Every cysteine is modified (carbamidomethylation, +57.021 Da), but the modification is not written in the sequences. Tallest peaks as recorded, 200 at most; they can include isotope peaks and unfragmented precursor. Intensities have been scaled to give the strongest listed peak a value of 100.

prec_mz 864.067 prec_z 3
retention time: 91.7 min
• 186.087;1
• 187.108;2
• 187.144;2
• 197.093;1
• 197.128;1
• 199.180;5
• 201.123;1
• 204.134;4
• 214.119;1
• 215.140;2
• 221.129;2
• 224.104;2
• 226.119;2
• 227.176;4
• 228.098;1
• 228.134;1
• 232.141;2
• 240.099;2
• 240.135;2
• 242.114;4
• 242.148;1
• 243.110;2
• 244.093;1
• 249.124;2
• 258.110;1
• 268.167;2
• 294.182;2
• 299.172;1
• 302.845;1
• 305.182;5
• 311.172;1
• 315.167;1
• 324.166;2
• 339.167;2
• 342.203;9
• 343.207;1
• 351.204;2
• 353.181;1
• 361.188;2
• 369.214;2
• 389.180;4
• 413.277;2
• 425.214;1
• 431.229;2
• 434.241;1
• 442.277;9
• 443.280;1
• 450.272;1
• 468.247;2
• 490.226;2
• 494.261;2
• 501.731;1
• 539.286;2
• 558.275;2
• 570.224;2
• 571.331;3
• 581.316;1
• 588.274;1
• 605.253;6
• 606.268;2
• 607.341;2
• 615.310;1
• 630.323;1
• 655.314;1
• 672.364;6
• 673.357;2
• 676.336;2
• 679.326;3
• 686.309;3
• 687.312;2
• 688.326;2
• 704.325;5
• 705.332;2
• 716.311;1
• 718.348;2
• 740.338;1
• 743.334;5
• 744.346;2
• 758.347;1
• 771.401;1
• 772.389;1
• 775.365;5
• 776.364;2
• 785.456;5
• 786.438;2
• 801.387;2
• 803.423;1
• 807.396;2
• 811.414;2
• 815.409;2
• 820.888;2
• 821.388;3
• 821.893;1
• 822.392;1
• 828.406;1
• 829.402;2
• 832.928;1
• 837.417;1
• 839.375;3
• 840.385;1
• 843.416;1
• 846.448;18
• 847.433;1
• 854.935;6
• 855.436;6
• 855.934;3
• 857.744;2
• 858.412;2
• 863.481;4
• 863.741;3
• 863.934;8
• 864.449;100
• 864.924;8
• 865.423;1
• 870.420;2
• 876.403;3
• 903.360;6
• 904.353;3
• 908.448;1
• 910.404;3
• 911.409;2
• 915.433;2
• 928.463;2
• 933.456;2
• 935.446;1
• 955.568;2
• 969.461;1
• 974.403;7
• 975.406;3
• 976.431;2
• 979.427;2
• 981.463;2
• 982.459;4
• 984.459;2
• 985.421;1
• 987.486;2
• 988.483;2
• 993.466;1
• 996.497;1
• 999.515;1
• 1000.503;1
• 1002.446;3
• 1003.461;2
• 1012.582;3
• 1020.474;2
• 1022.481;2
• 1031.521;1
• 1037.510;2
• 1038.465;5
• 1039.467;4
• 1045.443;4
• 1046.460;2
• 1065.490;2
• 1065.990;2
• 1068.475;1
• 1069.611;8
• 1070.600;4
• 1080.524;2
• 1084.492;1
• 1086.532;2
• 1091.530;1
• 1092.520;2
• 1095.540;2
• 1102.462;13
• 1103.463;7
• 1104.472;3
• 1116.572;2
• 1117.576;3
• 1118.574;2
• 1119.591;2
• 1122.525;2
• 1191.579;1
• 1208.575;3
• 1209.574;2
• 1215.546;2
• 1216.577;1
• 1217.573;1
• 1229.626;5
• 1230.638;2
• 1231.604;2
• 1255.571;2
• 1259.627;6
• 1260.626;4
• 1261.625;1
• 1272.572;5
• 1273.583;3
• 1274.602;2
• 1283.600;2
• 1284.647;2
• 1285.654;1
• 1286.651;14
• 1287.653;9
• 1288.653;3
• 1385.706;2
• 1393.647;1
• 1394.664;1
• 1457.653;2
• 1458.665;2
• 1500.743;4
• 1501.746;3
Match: (+42.01)-QAFTDVATGSLGQGLGAACGM(+15.99)AYTGK
Confidence: 90%
Molecular formula: C109H172N30O39S2 | Monoisotopic mass: 2589.1839 Da | Explained intensity: 28% | Backbone bonds with an ion: 22 of 25 | Protein's organism: Mus musculus | Precursor neutral mass: 2589.179 Da | Order not shown by the fragments: Q1-A2, G12-Q13, G25-K26
Identified fragments: y11 1102.462; y11 isotope 1103.463; y9 974.403; y8 903.360; b5 605.253; y11-CH4SO 1038.465; y7 743.334; b6 704.325; y13 1272.572; b7 775.365; y3 305.182; b2 242.114; b3 389.180; y11-CH4SO isotope 1039.467; y10 1045.443; y2 204.134; b10-H2O 1002.446; y13-CH4SO 1208.575; b8 876.403; y9 isotope 975.406; y13 isotope 1273.583; y11 2nd isotope 1104.472; y17-NH3 2+ isotope 821.388; y8-CH4SO 839.375; y9-CH4SO 910.404; y6 686.309; b4 490.226; b2-H2O 224.104; y12 1215.546; y17 2+ 829.402; y4 468.247; y17-NH3 2+ 820.888; y6 isotope 687.312; y15 1457.653; y21-H2O 2+ 984.459; y2-NH3 187.108; y13-CH4SO isotope 1209.574; b8-H2O 858.412; y5 539.286; a3 361.188; y9-CH4SO isotope 911.409; y23-H2O 2+ 1092.520; b10 1020.474; b6 isotope 705.332; b7 isotope 776.364; b9-H2O 915.433; y15 isotope 1458.665; int. GQG 243.110; int. LGQ 299.172; y8-CH4SO isotope 840.385; a2 214.119; y21 2+ 993.466; b7-NH3 758.347; int. GLG 228.134; y17-NH3 2+ 3rd isotope 822.392; int. LGA 242.148; int. GSLG 315.167; y15-CH4SO 1393.647; y17-NH3 2+ 2nd isotope 821.893

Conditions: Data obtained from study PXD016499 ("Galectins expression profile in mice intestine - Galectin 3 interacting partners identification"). Taxonomy: Mus musculus. Sample details: strain: C57BL/6; material: jejunum enterocytes. The peptides result from digestion with trypsin. Peptides were fragmented with HCD.